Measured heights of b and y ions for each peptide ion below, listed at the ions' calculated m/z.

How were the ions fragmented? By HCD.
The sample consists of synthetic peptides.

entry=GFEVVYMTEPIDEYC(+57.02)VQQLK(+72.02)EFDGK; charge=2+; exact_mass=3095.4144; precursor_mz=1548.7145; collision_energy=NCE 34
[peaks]
334.140 / 1.000 <b3>
433.208 / 0.796 <b4>
205.097 / 0.647 <b2>
795.388 / 0.451 <y6>
595.272 / 0.345 <y5>
466.230 / 0.292 <y4>
532.277 / 0.286 <b5>
204.134 / 0.273 <y2>
908.472 / 0.271 <y7>
319.161 / 0.242 <y3>
1036.531 / 0.192 <y8>
1164.589 / 0.188 <y9>
695.340 / 0.139 <b6>
1263.658 / 0.100 <y10>
147.113 / 0.057 <y1>
927.428 / 0.047 <b8>
826.380 / 0.039 <b7>

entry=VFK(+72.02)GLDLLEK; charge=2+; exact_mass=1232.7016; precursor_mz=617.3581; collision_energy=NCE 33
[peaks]
787.456 / 1.000 <y7>
987.572 / 0.642 <y8>
502.324 / 0.168 <y4>
494.290 / 0.160 <y8^2>
276.155 / 0.148 <y2>
617.350 / 0.148 <y5>
247.144 / 0.130 <b2>
147.113 / 0.128 <y1>
389.239 / 0.125 <y3>
447.260 / 0.122 <b3>
567.824 / 0.109 <y9^2>
1134.641 / 0.105 <y9>
730.435 / 0.093 <y6>
504.282 / 0.015 <b4>
732.393 / 0.013 <b6>
544.305 / 0.009 <b9^2>

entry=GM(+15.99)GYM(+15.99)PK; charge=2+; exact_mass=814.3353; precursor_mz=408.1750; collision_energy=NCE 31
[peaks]
611.286 / 1.000 <y5>
244.166 / 0.742 <y2>
205.064 / 0.255 <b2>
391.201 / 0.196 <y3>
554.264 / 0.100 <y4>
147.113 / 0.091 <y1>
379.664 / 0.083 <y6^2>
262.086 / 0.036 <b3>
306.147 / 0.010 <y5^2>
277.636 / 0.007 <y4^2>
572.184 / 0.005 <b5>
425.149 / 0.004 <b4>
758.321 / 0.001 <y6>

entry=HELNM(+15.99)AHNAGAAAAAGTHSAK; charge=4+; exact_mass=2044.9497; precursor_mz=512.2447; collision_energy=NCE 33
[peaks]
581.757 / 1.000 <b11^2>
617.275 / 0.879 <b12^2>
546.238 / 0.492 <b10^2>
600.310 / 0.432 <y6>
671.347 / 0.416 <y7>
652.794 / 0.404 <b13^2>
371.696 / 0.223 <y8^2>
517.727 / 0.208 <b9^2>
482.209 / 0.187 <b8^2>
336.177 / 0.186 <y7^2>
442.241 / 0.179 <y4>

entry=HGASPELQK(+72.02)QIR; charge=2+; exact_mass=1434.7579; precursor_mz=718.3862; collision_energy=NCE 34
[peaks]
1083.616 / 1.000 <y8>
1298.706 / 0.972 <y11>
195.088 / 0.667 <b2>
1170.648 / 0.527 <y9>
1241.685 / 0.503 <y10>
353.157 / 0.341 <b4>
266.125 / 0.289 <b3>
175.119 / 0.156 <y1>
857.520 / 0.151 <y6>
744.436 / 0.106 <y5>
542.311 / 0.099 <y8^2>
616.378 / 0.090 <y4>
986.563 / 0.077 <y7>
579.252 / 0.064 <b6>
820.395 / 0.052 <b8>
692.336 / 0.048 <b7>
416.262 / 0.035 <y3>
288.203 / 0.030 <y2>
1148.569 / 0.028 <b10>
1261.654 / 0.027 <b11>
1020.511 / 0.023 <b9>
585.828 / 0.023 <y9^2>
621.346 / 0.017 <y10^2>

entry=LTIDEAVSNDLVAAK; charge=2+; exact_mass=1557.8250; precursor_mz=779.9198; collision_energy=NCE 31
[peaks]
215.139 / 1.000 <b2>
147.113 / 0.270 <y1>
817.441 / 0.247 <y8>
916.510 / 0.218 <y9>
987.547 / 0.180 <y10>
289.187 / 0.173 <y3>
1231.616 / 0.166 <y12>
443.250 / 0.159 <b4>
1116.589 / 0.063 <y11>
218.150 / 0.060 <y2>
1344.701 / 0.048 <y13>
388.255 / 0.040 <y4>
742.398 / 0.039 <b7>
723.378 / 0.035 <y14^2>
409.224 / 0.032 <y8^2>
1171.584 / 0.029 <b11>
730.409 / 0.029 <y7>
501.340 / 0.023 <y5>
1058.500 / 0.016 <b10>
616.366 / 0.016 <y6>
328.223 / 0.010 <b3>

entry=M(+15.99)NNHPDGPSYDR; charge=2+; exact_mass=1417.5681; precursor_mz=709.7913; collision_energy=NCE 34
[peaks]
610.240 / 1.000 <b5>
262.086 / 0.531 <b2>
175.119 / 0.492 <y1>
513.187 / 0.230 <b4>

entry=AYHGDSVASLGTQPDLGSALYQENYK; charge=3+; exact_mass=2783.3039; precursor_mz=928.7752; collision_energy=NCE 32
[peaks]
1497.722 / 1.000 <y13>
1172.558 / 0.895 <y10>
749.365 / 0.787 <y13^2>
844.384 / 0.623 <y6>
681.320 / 0.575 <y5>
1028.505 / 0.381 <y8>
553.262 / 0.366 <y4>
957.468 / 0.353 <y7>
147.113 / 0.321 <y1>
1115.537 / 0.311 <y9>
1116.532 / 0.297 <b22^2>
424.219 / 0.275 <y3>
1285.642 / 0.213 <y11>
580.273 / 0.191 <b12^2>
310.176 / 0.167 <y2>
1400.669 / 0.143 <y12>
558.272 / 0.133 <y9^2>
422.695 / 0.067 <y6^2>
1159.538 / 0.043 <b12>
479.237 / 0.031 <y7^2>
501.238 / 0.023 <b10^2>
1001.469 / 0.020 <b10>
544.215 / 0.020 <b5>
1756.814 / 0.020 <b18>
888.385 / 0.017 <b9>
1058.490 / 0.016 <b11>
1499.676 / 0.016 <b15>
813.394 / 0.013 <y14^2>
801.353 / 0.012 <b8>
1077.539 / 0.012 <y20^2>
878.910 / 0.012 <b18^2>
444.696 / 0.010 <b9^2>
1625.781 / 0.009 <y14>
914.429 / 0.009 <b19^2>
970.971 / 0.008 <b20^2>
429.188 / 0.008 <b4>
992.487 / 0.007 <y18^2>
700.838 / 0.007 <y12^2>
1669.782 / 0.006 <b17>
835.394 / 0.006 <b17^2>

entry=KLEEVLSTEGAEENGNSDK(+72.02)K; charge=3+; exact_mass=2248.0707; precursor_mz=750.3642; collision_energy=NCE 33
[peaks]
720.352 / 1.000 <y6>
347.229 / 0.754 <y2>
147.113 / 0.526 <y1>
712.424 / 0.525 <b6>
1086.568 / 0.453 <b10>
599.340 / 0.414 <b5>
549.288 / 0.258 <y4>
1157.605 / 0.221 <b11>
799.456 / 0.190 <b7>
462.256 / 0.153 <y3>
663.331 / 0.138 <y5>
900.504 / 0.126 <b8>
1029.546 / 0.120 <b9>
708.349 / 0.115 <b13^2>
371.229 / 0.109 <b3>

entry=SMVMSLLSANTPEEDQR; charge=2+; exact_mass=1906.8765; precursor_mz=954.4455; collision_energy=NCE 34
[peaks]
1146.502 / 1.000 <y10>
303.178 / 0.793 <y2>
1259.586 / 0.646 <y11>
219.080 / 0.575 <b2>
773.342 / 0.466 <y6>
175.119 / 0.465 <y1>
1059.470 / 0.407 <y9>
318.148 / 0.399 <b3>
988.433 / 0.371 <y8>
874.390 / 0.249 <y7>
1459.702 / 0.164 <y13>
1372.670 / 0.125 <y12>
418.204 / 0.122 <y3>
1590.743 / 0.113 <y14>
649.305 / 0.067 <b6>
536.221 / 0.059 <b5>